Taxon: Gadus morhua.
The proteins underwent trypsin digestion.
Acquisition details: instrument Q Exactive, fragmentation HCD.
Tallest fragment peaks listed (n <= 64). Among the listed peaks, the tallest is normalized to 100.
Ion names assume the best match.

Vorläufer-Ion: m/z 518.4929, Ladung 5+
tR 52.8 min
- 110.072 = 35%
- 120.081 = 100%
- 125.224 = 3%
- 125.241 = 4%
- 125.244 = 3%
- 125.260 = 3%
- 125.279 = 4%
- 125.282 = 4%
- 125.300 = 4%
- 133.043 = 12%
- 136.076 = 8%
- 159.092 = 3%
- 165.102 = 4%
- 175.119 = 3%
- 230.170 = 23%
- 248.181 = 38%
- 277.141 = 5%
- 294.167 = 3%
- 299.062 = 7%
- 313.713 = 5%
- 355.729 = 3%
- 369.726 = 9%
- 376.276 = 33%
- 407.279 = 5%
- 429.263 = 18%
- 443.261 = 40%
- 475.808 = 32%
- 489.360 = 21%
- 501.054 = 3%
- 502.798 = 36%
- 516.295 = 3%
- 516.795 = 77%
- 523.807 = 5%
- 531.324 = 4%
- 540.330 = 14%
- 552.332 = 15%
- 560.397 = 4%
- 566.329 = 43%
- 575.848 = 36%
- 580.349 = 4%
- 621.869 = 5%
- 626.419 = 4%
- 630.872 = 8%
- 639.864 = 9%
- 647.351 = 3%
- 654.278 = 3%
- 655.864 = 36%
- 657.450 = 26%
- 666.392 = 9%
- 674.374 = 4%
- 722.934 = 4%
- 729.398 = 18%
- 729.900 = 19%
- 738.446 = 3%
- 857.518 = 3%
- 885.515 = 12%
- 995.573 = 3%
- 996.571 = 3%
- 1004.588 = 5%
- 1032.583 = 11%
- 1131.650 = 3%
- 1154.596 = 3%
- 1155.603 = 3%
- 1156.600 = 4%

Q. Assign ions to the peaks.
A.
110.072 imm. H
120.081 imm. F
133.043 imm. C(cam)
230.170 whole tag
294.167 int. HR
369.726 b5++
376.276 y1
407.279 y5++
443.261 b6++
475.808 y6++
489.360 y2
516.795 b7++
531.324 y7-H2O++
540.330 y7++
560.397 y3
566.329 b8++
575.848 y8++
639.864 b9++
647.351 y9-NH3++
655.864 y9++
657.450 y4
729.398 y10++
729.900 y10++ isotope
738.446 b5
857.518 a6
885.515 b6
1004.588 a7
1032.583 b7
1131.650 b8

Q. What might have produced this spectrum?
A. [TMT6plex]-RPPSAFFVFC[Carbamidomethyl]AEHRPAIK[TMT6plex] [secure, 99%]

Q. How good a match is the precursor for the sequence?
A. From the calculated m/z, 518.4923, an error of +1.1 ppm follows.

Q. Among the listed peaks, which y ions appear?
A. y1, y2, y3, y4, y5, y6, y7, y8, y9 and y10.